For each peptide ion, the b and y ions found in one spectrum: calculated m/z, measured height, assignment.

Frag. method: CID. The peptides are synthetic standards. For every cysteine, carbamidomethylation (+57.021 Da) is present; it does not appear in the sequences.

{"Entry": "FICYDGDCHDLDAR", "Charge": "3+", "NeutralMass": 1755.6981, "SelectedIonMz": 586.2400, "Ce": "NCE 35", "peak_list": [[246.156,12,"y2"],[261.160,8,"b2"],[421.190,7,"b3"],[443.695,6,"y7²⁺"],[529.720,8,"y9²⁺"],[668.765,19,"y11²⁺"],[699.281,2,"b5"],[748.780,100,"y12²⁺"],[756.302,21,"b6"],[805.322,4,"y13²⁺"],[871.329,2,"b7"]]}

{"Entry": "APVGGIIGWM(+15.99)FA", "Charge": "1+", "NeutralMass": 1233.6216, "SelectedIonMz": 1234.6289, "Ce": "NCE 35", "peak_list": [[384.159,2,"y3"],[495.293,12,"b6"],[608.377,80,"b7"],[627.260,10,"y5"],[665.398,22,"b8"],[740.344,53,"y6"],[851.477,97,"b9"],[910.449,14,"y8"],[967.471,38,"y9"],[998.513,96,"b10"],[1066.539,19,"y10"],[1145.581,100,"b11"],[1163.592,18,"y11"]]}

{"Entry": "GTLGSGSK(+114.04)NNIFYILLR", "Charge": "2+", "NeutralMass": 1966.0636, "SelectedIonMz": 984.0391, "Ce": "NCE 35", "peak_list": [[288.203,7,"y2"],[329.182,2,"b4"],[401.287,51,"y3"],[458.728,3,"b9²⁺"],[473.235,4,"b6"],[514.371,40,"y4"],[515.749,8,"b10²⁺"],[526.319,2,"y8²⁺"],[560.267,4,"b7"],[572.291,1,"b11²⁺"],[583.340,3,"y9²⁺"],[645.826,5,"b12²⁺"],[677.434,69,"y5"],[704.409,7,"y10²⁺"],[727.357,4,"b13²⁺"],[747.925,9,"y11²⁺"],[776.436,11,"y12²⁺"],[783.899,8,"b14²⁺"],[802.405,22,"b8"],[819.952,27,"y13²⁺"],[824.503,100,"y6"],[840.441,21,"b15²⁺"],[848.462,68,"y14²⁺"],[905.005,44,"y15²⁺"],[916.448,23,"b9"],[937.587,30,"y7"],[955.528,56,"y16²⁺"],[1030.491,8,"b10"],[1051.630,31,"y8"],[1143.575,27,"b11"],[1165.673,61,"y9"],[1290.644,30,"b12"],[1407.811,18,"y10"],[1453.707,20,"b13"],[1494.843,11,"y11"],[1551.864,18,"y12"],[1566.791,38,"b14"],[1638.896,7,"y13"],[1679.875,12,"b15"],[1695.918,6,"y14"],[1792.959,12,"b16"]]}

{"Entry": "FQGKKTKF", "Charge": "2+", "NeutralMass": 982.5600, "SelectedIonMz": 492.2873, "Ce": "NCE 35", "peak_list": [[166.086,3,"y1"],[276.134,16,"b2"],[294.181,4,"y2"],[333.156,2,"b3"],[354.724,2,"y6²⁺"],[395.229,2,"y3"],[409.748,100,"b7²⁺"],[418.753,24,"y7²⁺"],[461.251,5,"b4"],[523.324,5,"y4"],[589.346,5,"b5"],[651.419,3,"y5"],[690.393,4,"b6"],[708.440,35,"y6"],[818.488,2,"b7"],[836.499,3,"y7"]]}

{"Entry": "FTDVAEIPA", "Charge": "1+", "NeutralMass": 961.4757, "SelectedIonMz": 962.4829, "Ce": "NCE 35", "peak_list": [[463.219,1,"b4"],[534.256,1,"b5"],[663.298,8,"b6"],[776.383,100,"b7"],[873.435,1,"b8"]]}

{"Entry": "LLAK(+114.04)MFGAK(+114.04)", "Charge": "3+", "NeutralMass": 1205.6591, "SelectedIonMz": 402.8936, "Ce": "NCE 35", "peak_list": [[166.600,1,"y2²⁺"],[195.111,2,"y3²⁺"],[227.175,27,"b2"],[261.156,18,"y1"],[268.645,6,"y4²⁺"],[270.679,3,"b4²⁺"],[298.213,6,"b3"],[332.193,7,"y2"],[334.165,4,"y5²⁺"],[336.199,3,"b5²⁺"],[389.214,28,"y3"],[409.733,2,"b6²⁺"],[438.244,27,"b7²⁺"],[455.234,10,"y6²⁺"],[473.763,8,"b8²⁺"],[490.753,100,"y7²⁺"],[536.283,7,"y4"],[540.350,3,"b4"],[547.295,37,"y8²⁺"],[667.323,3,"y5"],[671.391,5,"b5"],[818.459,2,"b6"]]}

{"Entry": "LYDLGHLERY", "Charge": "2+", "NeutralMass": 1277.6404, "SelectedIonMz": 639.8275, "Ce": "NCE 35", "peak_list": [[182.081,5,"y1"],[277.155,4,"b2"],[338.182,8,"y2"],[359.188,2,"y5²⁺"],[387.698,3,"y6²⁺"],[392.182,19,"b3"],[444.240,9,"y7²⁺"],[467.225,12,"y3"],[471.240,2,"b8²⁺"],[501.754,18,"y8²⁺"],[505.266,15,"b4"],[549.291,100,"b9²⁺"],[562.287,3,"b5"],[580.309,12,"y4"],[583.285,14,"y9²⁺"],[699.346,7,"b6"],[717.368,14,"y5"],[774.389,29,"y6"],[812.430,8,"b7"],[887.473,9,"y7"],[941.473,5,"b8"],[1002.500,13,"y8"],[1097.574,17,"b9"],[1165.564,1,"y9"]]}

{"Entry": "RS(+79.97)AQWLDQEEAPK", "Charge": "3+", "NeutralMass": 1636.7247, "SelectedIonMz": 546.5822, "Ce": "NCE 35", "peak_list": [[198.076,1,"b3²⁺"],[244.166,23,"y2"],[262.105,1,"b4²⁺"],[315.203,14,"y3"],[324.107,1,"b2"],[351.177,6,"y6²⁺"],[355.145,10,"b5²⁺"],[408.690,25,"y7²⁺"],[411.687,61,"b6²⁺"],[444.245,12,"y4"],[465.232,20,"y8²⁺"],[469.200,100,"b7²⁺"],[523.202,49,"b4"],[533.229,11,"b8²⁺"],[558.272,7,"y9²⁺"],[573.288,18,"y5"],[597.751,12,"b9²⁺"],[662.272,23,"b10²⁺"],[697.790,28,"b11²⁺"],[701.346,19,"y6"],[709.282,48,"b5"],[746.317,6,"b12²⁺"],[816.373,68,"y7"],[822.366,15,"b6"],[929.457,5,"y8"],[937.393,4,"b7"]]}

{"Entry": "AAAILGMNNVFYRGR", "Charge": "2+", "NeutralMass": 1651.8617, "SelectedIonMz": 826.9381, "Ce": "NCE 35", "peak_list": [[232.140,5,"y2"],[327.203,64,"b4"],[388.242,9,"y3"],[440.287,18,"b5"],[497.308,23,"b6"],[513.267,23,"y8²⁺"],[551.305,27,"y4"],[578.788,27,"y9²⁺"],[607.298,73,"y10²⁺"],[628.349,27,"b7"],[663.840,100,"y11²⁺"],[698.373,36,"y5"],[711.372,23,"b13²⁺"],[720.382,68,"y12²⁺"],[739.882,18,"b14²⁺"],[742.392,18,"b8"],[755.901,77,"y13²⁺"],[791.420,36,"y14²⁺"],[797.442,50,"y6"],[856.435,14,"b9"],[911.485,27,"y7"],[955.503,23,"b10"],[1025.528,27,"y8"],[1102.571,9,"b11"],[1156.568,14,"y9"],[1213.589,68,"y10"],[1326.674,41,"y11"],[1421.736,41,"b13"],[1478.757,36,"b14"]]}

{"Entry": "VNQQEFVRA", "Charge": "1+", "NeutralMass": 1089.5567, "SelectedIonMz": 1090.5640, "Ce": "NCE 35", "peak_list": [[342.177,4,"b3"],[345.224,1,"y3"],[470.236,7,"b4"],[492.293,39,"y4"],[599.278,10,"b5"],[621.336,8,"y5"],[746.347,17,"b6"],[749.394,12,"y6"],[845.415,13,"b7"],[877.453,19,"y7"],[991.496,5,"y8"],[1001.516,100,"b8"]]}

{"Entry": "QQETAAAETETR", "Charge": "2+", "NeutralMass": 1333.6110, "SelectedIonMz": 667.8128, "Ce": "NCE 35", "peak_list": [[257.124,4,"b2"],[276.167,12,"y2"],[386.167,4,"b3"],[405.209,14,"y3"],[424.709,1,"y8²⁺"],[475.233,2,"y9²⁺"],[487.215,2,"b4"],[506.257,56,"y4"],[539.754,9,"y10²⁺"],[558.252,6,"b5"],[603.784,2,"y11²⁺"],[629.289,5,"b6"],[635.299,69,"y5"],[700.326,3,"b7"],[706.337,94,"y6"],[777.374,100,"y7"],[829.369,4,"b8"],[848.411,39,"y8"],[930.416,2,"b9"],[949.458,24,"y9"],[1059.459,2,"b10"],[1078.501,19,"y10"]]}

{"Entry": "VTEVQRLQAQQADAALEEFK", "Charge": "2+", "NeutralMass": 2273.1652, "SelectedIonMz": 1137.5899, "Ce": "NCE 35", "peak_list": [[423.224,14,"y3"],[552.266,10,"y4"],[577.320,10,"b10²⁺"],[665.350,14,"y5"],[713.394,14,"b6"],[724.854,5,"y13²⁺"],[734.381,5,"b13²⁺"],[736.388,10,"y6"],[805.418,5,"b15²⁺"],[807.425,67,"y7"],[826.478,14,"b7"],[922.452,10,"y8"],[923.476,10,"y16²⁺"],[926.482,10,"b17²⁺"],[954.537,29,"b8"],[973.010,19,"y17²⁺"],[991.003,5,"b18²⁺"],[993.489,14,"y9"],[1025.574,19,"b9"],[1064.537,14,"b19²⁺"],[1088.056,10,"y19²⁺"],[1121.547,10,"y10"],[1153.632,14,"b10"],[1249.606,5,"y11"],[1281.691,24,"b11"],[1320.643,14,"y12"],[1352.728,19,"b12"],[1467.755,100,"b13"],[1538.792,14,"b14"],[1561.786,5,"y14"],[1609.829,24,"b15"],[1722.913,19,"b16"],[1851.956,19,"b17"],[1980.999,19,"b18"]]}

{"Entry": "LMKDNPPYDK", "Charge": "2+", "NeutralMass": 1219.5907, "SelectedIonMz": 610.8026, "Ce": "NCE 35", "peak_list": [[245.132,3,"b2"],[262.140,7,"y2"],[367.179,2,"y6²⁺"],[373.227,4,"b3"],[398.705,1,"b7²⁺"],[424.693,2,"y7²⁺"],[425.203,4,"y3"],[480.236,9,"b8²⁺"],[488.254,23,"b4"],[488.740,100,"y8²⁺"],[522.256,12,"y4"],[537.750,9,"b9²⁺"],[554.261,47,"y9²⁺"],[602.297,96,"b5"],[619.309,39,"y5"],[699.349,6,"b6"],[733.352,41,"y6"],[796.402,2,"b7"],[848.378,49,"y7"],[959.466,11,"b8"],[976.473,46,"y8"],[1074.492,21,"b9"],[1107.514,3,"y9"]]}

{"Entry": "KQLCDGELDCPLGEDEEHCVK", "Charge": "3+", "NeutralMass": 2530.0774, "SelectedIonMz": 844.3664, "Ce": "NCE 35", "peak_list": [[370.245,4,"b3"],[401.182,2,"y6²⁺"],[406.212,14,"y3"],[458.695,6,"y7²⁺"],[523.216,2,"y8²⁺"],[530.276,9,"b4"],[543.271,20,"y4"],[551.727,22,"y9²⁺"],[608.269,7,"y10²⁺"],[610.258,6,"b10²⁺"],[645.302,23,"b5"],[656.796,73,"y11²⁺"],[658.784,9,"b11²⁺"],[672.313,18,"y5"],[702.324,3,"b6"],[715.326,7,"b12²⁺"],[736.811,93,"y12²⁺"],[743.837,5,"b13²⁺"],[794.324,15,"y13²⁺"],[801.356,24,"y6"],[808.358,11,"b14²⁺"],[831.367,25,"b7"],[850.866,4,"y14²⁺"],[865.872,2,"b15²⁺"],[915.388,4,"y15²⁺"],[916.383,37,"y7"],[930.393,4,"b16²⁺"],[944.451,66,"b8"],[994.914,1,"b17²⁺"],[1001.412,13,"y17²⁺"],[1045.426,25,"y8"],[1059.478,68,"b9"],[1063.444,14,"b18²⁺"],[1081.427,21,"y18²⁺"],[1102.447,100,"y9"],[1137.969,41,"y19²⁺"],[1143.459,13,"b19²⁺"],[1192.993,53,"b20²⁺"],[1201.999,14,"y20²⁺"],[1215.531,15,"y10"],[1219.508,53,"b10"],[1312.584,40,"y11"],[1429.645,10,"b12"],[1472.615,5,"y12"],[1486.667,2,"b13"],[1587.641,2,"y13"],[1615.709,2,"b14"],[1730.736,3,"b15"]]}